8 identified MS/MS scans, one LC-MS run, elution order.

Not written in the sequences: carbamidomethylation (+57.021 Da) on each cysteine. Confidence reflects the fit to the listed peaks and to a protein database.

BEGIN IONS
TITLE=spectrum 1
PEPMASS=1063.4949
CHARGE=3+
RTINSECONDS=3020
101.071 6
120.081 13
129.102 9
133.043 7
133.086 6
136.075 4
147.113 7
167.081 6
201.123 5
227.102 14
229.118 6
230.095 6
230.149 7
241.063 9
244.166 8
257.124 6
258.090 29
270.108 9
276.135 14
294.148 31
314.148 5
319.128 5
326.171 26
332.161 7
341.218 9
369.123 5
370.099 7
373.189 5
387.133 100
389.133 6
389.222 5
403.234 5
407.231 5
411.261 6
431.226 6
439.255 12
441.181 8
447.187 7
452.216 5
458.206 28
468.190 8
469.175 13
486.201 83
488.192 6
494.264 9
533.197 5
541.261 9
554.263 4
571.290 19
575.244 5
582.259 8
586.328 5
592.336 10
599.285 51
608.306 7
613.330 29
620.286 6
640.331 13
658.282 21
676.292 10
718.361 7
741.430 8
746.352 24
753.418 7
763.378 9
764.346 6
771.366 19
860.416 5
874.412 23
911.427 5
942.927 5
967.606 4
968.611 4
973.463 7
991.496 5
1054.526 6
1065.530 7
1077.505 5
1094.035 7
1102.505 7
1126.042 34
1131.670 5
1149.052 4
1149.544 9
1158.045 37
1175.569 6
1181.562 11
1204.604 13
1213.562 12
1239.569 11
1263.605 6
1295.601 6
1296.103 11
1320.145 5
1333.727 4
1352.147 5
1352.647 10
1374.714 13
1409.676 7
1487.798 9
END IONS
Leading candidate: CPEVLFQPSFVGM(+15.99)EAAGIHETTYNSIM(+15.99)K (0.99)
Modifications: oxidation on M13 and oxidation on M27; Intensity explained: 67%
Explained peaks:
| m/z | ion |
|---|---|
| 101.07 | immonium Q |
| 120.08 | immonium F |
| 129.10 | y1-H2O |
| 133.04 | a1 |
| 136.08 | immonium Y |
| 147.11 | y1 |
| 201.12 | int. SI |
| 227.10 | int. PE |
| 229.12 | int. EV |
| 230.10 | a2 |
| 230.15 | y2-CH4SO |
| 258.09 | b2 |
| 276.14 | y2-H2O |
| 294.15 | y2 |
| 314.15 | int. PSF-H2O |
| 326.17 | int. PEV |
| 332.16 | int. PSF |
| 369.12 | b3-H2O |
| 373.19 | int. FQP |
| 387.13 | b3 |
| 389.22 | y3-H2O |
| 407.23 | y3 |
| 431.23 | int. PSFV |
| 439.26 | int. PEVL |
| 458.21 | a4 |
| 468.19 | b4-H2O |
| 486.20 | b4 |
| 494.26 | y4 |
| 571.29 | a5 |
| 599.29 | b5 |
| 608.31 | y5 |
| 620.29 | y10++ |
| 718.36 | a6 |
| 746.35 | b6 |
| 771.37 | y6 |
| 874.41 | b7 |
| 942.93 | y17++ |
| 973.46 | y8 |
| 1102.51 | y9 |
| 1126.04 | y21-CH4SO++ |
| 1158.05 | y21++ |
| 1175.57 | y10-CH4SO |
| 1213.56 | y22-NH3++ |
| 1239.57 | y10 |
| 1263.61 | y23-CH4SO++ |
| 1295.60 | y23++ |
| 1296.10 | y23++ 13C |
| 1320.15 | y24-CH4SO++ |
| 1352.15 | y24++ |
| 1352.65 | y11 |
| 1409.68 | y12 |

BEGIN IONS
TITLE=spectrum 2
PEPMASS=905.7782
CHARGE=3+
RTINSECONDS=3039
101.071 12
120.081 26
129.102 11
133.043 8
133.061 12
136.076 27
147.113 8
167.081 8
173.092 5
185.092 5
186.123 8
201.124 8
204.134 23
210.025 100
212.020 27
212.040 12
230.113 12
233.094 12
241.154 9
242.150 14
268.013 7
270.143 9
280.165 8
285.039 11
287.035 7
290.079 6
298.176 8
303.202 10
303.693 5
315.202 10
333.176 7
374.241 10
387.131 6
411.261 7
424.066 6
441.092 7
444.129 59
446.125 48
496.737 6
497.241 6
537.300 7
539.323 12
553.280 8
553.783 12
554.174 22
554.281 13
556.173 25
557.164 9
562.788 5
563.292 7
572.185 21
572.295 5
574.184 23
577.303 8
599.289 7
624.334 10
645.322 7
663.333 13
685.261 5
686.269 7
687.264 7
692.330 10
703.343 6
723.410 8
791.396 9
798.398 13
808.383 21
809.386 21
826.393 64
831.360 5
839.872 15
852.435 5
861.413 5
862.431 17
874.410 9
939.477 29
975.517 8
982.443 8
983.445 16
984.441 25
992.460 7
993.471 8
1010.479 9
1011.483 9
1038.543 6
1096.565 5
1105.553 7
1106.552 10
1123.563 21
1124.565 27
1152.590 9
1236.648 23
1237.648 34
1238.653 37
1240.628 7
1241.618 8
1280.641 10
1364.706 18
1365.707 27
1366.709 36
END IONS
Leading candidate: ISSVNAMSALCEATGANVSEVSYAVGK (0.90)
Modifications: only the fixed ones; Intensity explained: 16%; Protein match: UDP-glucose 6-dehydrogenase 3 (UGD3, Q9LF33); Location: 227-253; Species: Arabidopsis thaliana
Explained peaks:
| m/z | ion |
|---|---|
| 129.10 | y1-H2O |
| 133.04 | immonium C(cam) |
| 136.08 | immonium Y |
| 147.11 | y1 |
| 186.12 | y2-H2O |
| 201.12 | b2 |
| 204.13 | y2 |
| 270.14 | b3-H2O |
| 303.20 | y3 |
| 374.24 | y4 |
| 537.30 | y5 |
| 572.30 | b6 |
| 624.33 | y6 |
| 703.34 | b7 |
| 723.41 | y7 |
| 791.40 | y16++ |
| 852.44 | y8 |
| 861.41 | b9 |
| 939.48 | y9 |
| 1038.54 | y10 |
| 1152.59 | y11 |
| 1280.64 | y13 |

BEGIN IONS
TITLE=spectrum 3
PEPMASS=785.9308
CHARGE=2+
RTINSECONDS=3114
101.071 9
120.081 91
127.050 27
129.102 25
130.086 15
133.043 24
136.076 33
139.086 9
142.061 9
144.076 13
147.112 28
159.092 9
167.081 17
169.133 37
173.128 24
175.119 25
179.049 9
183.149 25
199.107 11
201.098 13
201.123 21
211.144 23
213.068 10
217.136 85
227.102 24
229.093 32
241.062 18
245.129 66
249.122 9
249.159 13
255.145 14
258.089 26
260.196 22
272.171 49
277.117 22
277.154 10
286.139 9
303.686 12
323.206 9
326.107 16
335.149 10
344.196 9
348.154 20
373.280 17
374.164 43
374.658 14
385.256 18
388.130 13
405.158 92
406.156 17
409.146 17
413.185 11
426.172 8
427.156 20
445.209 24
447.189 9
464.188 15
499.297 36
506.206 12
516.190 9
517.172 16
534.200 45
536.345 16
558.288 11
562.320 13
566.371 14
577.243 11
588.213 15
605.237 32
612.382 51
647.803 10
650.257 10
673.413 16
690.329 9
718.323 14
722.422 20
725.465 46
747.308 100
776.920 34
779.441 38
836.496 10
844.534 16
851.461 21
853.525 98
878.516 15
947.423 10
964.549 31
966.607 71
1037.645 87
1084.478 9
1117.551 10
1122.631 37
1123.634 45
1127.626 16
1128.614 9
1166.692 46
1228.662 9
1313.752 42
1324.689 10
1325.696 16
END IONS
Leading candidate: CPFEAIQIINLPR (0.90)
Modifications: only the fixed ones; Intensity explained: 42%
Explained peaks:
| m/z | ion |
|---|---|
| 101.07 | immonium Q |
| 120.08 | immonium F |
| 133.04 | a1 |
| 175.12 | y1 |
| 255.15 | y2-NH3 |
| 258.09 | b2 |
| 272.17 | y2 |
| 348.15 | int. FEA |
| 385.26 | y3 |
| 405.16 | b3 |
| 445.21 | int. PFEA |
| 499.30 | y4 |
| 506.21 | a4 |
| 516.19 | b4-H2O |
| 534.20 | b4 |
| 558.29 | int. PFEAI |
| 577.24 | a5 |
| 605.24 | b5 |
| 612.38 | y5 |
| 690.33 | a6 |
| 718.32 | b6 |
| 725.47 | y6 |
| 776.92 | prec-H2O++ |
| 836.50 | y7-NH3 |
| 853.53 | y7 |
| 966.61 | y8 |
| 1037.65 | y9 |
| 1166.69 | y10 |
| 1313.75 | y11 |
Apparently also in the isolation window: VGEPILTYEDFAASLPADECR/3 at m/z 785.04, with b3 286.14, y2 335.15, y3 464.19, y5 650.26, y6 747.31, y8 947.42

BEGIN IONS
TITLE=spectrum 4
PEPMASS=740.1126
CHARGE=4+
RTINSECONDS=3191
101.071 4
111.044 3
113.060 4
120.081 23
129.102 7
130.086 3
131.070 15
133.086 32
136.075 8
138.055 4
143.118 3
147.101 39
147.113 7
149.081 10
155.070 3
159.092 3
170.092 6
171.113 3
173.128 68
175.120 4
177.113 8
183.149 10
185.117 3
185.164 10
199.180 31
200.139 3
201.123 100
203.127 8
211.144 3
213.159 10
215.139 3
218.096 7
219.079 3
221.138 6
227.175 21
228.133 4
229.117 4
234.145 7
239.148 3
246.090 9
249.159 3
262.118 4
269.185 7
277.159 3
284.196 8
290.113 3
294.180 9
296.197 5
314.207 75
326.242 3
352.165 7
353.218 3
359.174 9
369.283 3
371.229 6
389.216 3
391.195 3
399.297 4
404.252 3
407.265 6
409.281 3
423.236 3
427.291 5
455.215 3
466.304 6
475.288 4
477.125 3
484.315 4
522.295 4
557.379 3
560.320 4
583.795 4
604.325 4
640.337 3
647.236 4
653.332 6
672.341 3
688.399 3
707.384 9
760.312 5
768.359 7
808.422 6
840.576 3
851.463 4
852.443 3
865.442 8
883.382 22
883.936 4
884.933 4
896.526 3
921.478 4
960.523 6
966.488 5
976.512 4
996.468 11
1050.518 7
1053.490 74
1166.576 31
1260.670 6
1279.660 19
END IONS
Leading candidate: NMITGTSQADCAVLIIDSTTGGFEAGISK (0.90)
Modifications: only the fixed ones; Intensity explained: 12%
Explained peaks:
| m/z | ion |
|---|---|
| 101.07 | immonium Q |
| 120.08 | immonium F |
| 129.10 | y1-H2O |
| 130.09 | y1-NH3 |
| 147.11 | y1 |
| 218.10 | a2 |
| 234.15 | y2 |
| 246.09 | b2 |
| 359.17 | b3 |
| 404.25 | y4 |
| 475.29 | y5 |
| 604.33 | y6 |
| 808.42 | y8 |
| 865.44 | y9 |
| 966.49 | y10 |
| 1050.52 | y11-NH3 |
Apparently also in the isolation window: TVLLGIDDMDIFK/2 at m/z 740.39, with b2 201.12, y2 294.18, b3 314.21, y3 407.27, b4 427.29, b5 484.32, y4 522.30, y5 653.33, y6 768.36, y7 883.38, y8 996.47, y9 1053.49, y10 1166.58, y11 1279.66

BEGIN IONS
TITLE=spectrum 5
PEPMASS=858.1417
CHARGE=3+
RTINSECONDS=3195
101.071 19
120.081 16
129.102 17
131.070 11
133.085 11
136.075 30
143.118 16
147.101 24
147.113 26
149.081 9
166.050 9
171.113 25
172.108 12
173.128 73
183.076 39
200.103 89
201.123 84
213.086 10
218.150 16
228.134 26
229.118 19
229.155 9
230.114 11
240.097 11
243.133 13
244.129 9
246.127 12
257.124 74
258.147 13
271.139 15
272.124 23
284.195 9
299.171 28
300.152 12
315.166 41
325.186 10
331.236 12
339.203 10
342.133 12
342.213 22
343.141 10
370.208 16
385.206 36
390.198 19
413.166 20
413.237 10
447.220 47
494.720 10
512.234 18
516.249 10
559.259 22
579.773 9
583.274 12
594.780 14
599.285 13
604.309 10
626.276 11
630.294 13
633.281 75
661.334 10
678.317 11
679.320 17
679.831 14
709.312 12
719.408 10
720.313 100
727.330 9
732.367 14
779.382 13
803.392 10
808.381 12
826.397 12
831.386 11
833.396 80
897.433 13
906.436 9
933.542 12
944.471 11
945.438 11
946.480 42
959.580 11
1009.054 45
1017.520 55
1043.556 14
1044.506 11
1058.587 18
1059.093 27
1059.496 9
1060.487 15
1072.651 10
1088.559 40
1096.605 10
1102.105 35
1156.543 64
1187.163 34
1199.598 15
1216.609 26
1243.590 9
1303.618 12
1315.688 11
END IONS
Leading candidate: AQGLSVGSSLVEEDKLELATTLLAK (0.90)
Modifications: none; Intensity explained: 30%
Explained peaks:
| m/z | ion |
|---|---|
| 101.07 | immonium Q |
| 129.10 | y1-H2O |
| 147.11 | y1 |
| 172.11 | a2 |
| 183.08 | b2-NH3 |
| 200.10 | b2 |
| 201.12 | y2-NH3 |
| 218.15 | y2 |
| 240.10 | b3-NH3 |
| 244.13 | int. SVG |
| 257.12 | b3 |
| 258.15 | int. GLS |
| 299.17 | int. QGL |
| 331.24 | y3 |
| 342.21 | a4 |
| 370.21 | b4 |
| 959.58 | y9 |
| 1009.05 | y19++ |
| 1058.59 | y20++ |
| 1059.09 | y20++ 13C |
| 1072.65 | y10 |
| 1102.11 | y21++ |
| 1187.16 | y23++ |
Apparently also in the isolation window: SINPDEAVAYGAAVQAAILSGEGNEK/3 at m/z 858.76, with b3 315.17, y3 390.20, y4 447.22, y6 633.28, y7 720.31, b7 727.33, b8 826.40, y8 833.40, b9 897.43, y9 946.48, y10 1017.52, b10 1060.49, y11 1088.56, y12 1216.61, y13 1315.69

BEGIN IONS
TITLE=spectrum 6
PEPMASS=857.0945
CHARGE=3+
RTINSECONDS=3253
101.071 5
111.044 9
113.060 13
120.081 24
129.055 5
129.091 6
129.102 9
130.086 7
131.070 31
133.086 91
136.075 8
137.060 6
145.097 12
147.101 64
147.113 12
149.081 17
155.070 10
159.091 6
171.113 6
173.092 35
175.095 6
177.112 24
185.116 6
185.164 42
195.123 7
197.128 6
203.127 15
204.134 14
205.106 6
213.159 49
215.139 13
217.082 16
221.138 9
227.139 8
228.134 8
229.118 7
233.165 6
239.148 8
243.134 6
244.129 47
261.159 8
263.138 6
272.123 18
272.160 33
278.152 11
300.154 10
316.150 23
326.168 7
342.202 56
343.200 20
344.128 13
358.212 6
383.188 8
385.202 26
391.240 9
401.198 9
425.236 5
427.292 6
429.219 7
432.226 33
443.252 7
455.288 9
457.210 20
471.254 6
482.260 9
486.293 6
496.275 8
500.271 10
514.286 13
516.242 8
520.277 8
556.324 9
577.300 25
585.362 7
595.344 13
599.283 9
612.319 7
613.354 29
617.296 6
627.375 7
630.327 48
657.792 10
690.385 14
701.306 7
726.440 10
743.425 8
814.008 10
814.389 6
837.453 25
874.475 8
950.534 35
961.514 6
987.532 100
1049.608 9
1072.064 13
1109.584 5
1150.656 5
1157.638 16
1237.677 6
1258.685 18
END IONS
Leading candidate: TAVAQDDISGDGTTSTVIFIGELMK (0.99)
Modifications: none; Intensity explained: 21%
Explained peaks:
| m/z | ion |
|---|---|
| 101.07 | immonium Q |
| 120.08 | immonium F |
| 129.10 | y1-H2O |
| 130.09 | y1-NH3 |
| 145.10 | a2 |
| 147.11 | y1 |
| 173.09 | b2 |
| 272.16 | b3 |
| 278.15 | y2 |
| 343.20 | b4 |
| 391.24 | y3 |
| 471.25 | b5 |
| 520.28 | y4 |
| 577.30 | y5 |
| 690.39 | y6 |
| 701.31 | b7 |
| 814.39 | b8 |
| 837.45 | y7 |
| 950.53 | y8 |
| 1049.61 | y9 |
| 1150.66 | y10 |
| 1237.68 | y11 |
Apparently also in the isolation window: LVEITGIPFLPTPMGK/2 at m/z 856.99, with y2 204.13, b2 213.16, b3 342.20, y4 432.23, b4 455.29, b6 613.35, y6 630.33, b7 726.44, y9 987.53, y11 1157.64, y12 1258.69

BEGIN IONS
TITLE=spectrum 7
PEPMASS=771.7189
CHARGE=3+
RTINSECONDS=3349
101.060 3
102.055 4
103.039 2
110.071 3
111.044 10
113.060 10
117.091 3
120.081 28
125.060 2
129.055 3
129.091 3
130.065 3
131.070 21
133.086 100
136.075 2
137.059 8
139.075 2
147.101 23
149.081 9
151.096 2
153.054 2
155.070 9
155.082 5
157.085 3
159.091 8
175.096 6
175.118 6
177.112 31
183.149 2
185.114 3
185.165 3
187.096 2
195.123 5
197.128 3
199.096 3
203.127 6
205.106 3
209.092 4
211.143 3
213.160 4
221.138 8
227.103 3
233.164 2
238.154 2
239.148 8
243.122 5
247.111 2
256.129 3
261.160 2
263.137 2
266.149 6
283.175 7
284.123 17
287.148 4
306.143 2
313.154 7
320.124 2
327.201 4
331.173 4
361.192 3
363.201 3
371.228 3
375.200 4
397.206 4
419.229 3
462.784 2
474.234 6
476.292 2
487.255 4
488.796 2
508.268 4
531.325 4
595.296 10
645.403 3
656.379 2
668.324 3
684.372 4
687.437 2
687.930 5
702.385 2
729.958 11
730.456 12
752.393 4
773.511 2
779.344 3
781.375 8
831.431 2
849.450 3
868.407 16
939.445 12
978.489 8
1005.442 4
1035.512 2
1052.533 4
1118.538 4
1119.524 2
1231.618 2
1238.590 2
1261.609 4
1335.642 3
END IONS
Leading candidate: EPPPAPLFEPGELASWSFWR (0.99)
Modifications: none; Intensity explained: 29%
Explained peaks:
| m/z | ion |
|---|---|
| 102.06 | a1 |
| 120.08 | immonium F |
| 159.09 | immonium W |
| 175.12 | y1 |
| 209.09 | b2-H2O |
| 227.10 | b2 |
| 266.15 | int. PPA |
| 284.12 | int. EPG |
| 306.14 | b3-H2O |
| 361.19 | y2 |
| 363.20 | int. PPPA |
| 397.21 | int. PGEL |
| 474.23 | b5-H2O |
| 487.26 | int. PLFE |
| 508.27 | y3 |
| 595.30 | y4 |
| 668.32 | y11++ |
| 684.37 | b7-H2O |
| 702.39 | b7 |
| 781.38 | y5 |
| 831.43 | b8-H2O |
| 849.45 | b8 |
| 868.41 | y6 |
| 939.45 | y7 |
| 978.49 | b9 |
| 1035.51 | y8-NH3 |
| 1052.53 | y8 |
| 1238.59 | y10 |
| 1261.61 | b12 |
| 1335.64 | y11 |

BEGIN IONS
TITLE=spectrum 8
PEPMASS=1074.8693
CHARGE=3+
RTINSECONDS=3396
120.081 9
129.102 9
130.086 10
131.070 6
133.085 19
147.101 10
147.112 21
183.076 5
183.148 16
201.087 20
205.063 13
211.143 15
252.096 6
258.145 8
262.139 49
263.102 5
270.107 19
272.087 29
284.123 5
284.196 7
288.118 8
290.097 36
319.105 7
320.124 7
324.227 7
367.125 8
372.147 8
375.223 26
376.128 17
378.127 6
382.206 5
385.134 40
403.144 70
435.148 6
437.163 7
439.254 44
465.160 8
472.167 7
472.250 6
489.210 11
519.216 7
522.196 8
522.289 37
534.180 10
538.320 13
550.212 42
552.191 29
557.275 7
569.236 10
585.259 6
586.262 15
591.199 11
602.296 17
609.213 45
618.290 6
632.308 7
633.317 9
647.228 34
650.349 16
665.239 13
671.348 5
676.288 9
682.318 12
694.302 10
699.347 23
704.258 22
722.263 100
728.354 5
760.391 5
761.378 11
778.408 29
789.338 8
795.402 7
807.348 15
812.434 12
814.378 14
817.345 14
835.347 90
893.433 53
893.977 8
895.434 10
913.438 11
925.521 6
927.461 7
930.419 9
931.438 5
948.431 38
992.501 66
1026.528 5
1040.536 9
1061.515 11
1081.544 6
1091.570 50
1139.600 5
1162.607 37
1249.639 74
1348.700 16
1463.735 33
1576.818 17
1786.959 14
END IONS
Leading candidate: (+42.01)-ASSDFDGILLGM(+15.99)GNPLLDVSAVVDQQFLDK (0.99)
Modifications: acetylation on the N-terminus and oxidation on M12; Intensity explained: 76%
Explained peaks:
| m/z | ion |
|---|---|
| 120.08 | immonium F |
| 129.10 | y1-H2O |
| 130.09 | y1-NH3 |
| 147.11 | y1 |
| 183.08 | b2-H2O |
| 183.15 | int. PL-CO |
| 201.09 | b2 |
| 205.06 | int. GM(+15.99) |
| 211.14 | int. PL |
| 258.15 | int. VSA |
| 262.14 | y2 |
| 263.10 | int. DF |
| 270.11 | b3-H2O |
| 272.09 | int. SSD-H2O |
| 284.20 | int. GIL |
| 288.12 | b3 |
| 290.10 | int. SSD |
| 319.11 | int. M(+15.99)GN |
| 320.12 | int. FDG |
| 324.23 | int. PLL |
| 372.15 | int. DQQ |
| 375.22 | y3 |
| 376.13 | int. GM(+15.99)GN |
| 378.13 | int. DFD |
| 382.21 | int. GNPL |
| 385.13 | b4-H2O |
| 403.14 | b4 |
| 435.15 | int. DFDG |
| 437.16 | int. SSDF |
| 439.25 | int. PLLD |
| 465.16 | int. SDFD |
| 519.22 | int. DQQF |
| 522.29 | y4 |
| 538.32 | int. PLLDV |
| 550.21 | b5 |
| 633.32 | y5-NH3 |
| 647.23 | b6-H2O |
| 650.35 | y5 |
| 665.24 | b6 |
| 722.26 | b7 |
| 760.39 | y6-H2O |
| 761.38 | y6-NH3 |
| 778.41 | y6 |
| 807.35 | a8 |
| 835.35 | b8 |
| 893.43 | y7 |
| 893.98 | y16++ |
| 930.42 | b9-H2O |
| 948.43 | b9 |
| 992.50 | y8 |
| 1061.52 | b10 |
| 1081.54 | y20++ |
| 1091.57 | y9 |
| 1162.61 | y10 |
| 1249.64 | y11 |
| 1348.70 | y12 |
| 1463.74 | y13 |
| 1576.82 | y14 |
| 1786.96 | y16 |

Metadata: The sample derives from Arabidopsis thaliana. The study looks for proteins that interact with QQS in Arabidopsis anthers at flower stages 12-15. Anthers from plants overexpressing tagged QQS (35S:QQS-Flag or 35S:QQS-GFP) and from wild type were immunoprecipitated with anti-FLAG or anti-GFP and analysed by MS. Wild type serves as the background control for each tag. Sample details: material: anthers; time: flower stage 12-15; genotype: wild type; extract: anti-FLAG immunoprecipitation. Peptides were generated by digestion with trypsin. Instrument: LTQ; fragmentation: HCD.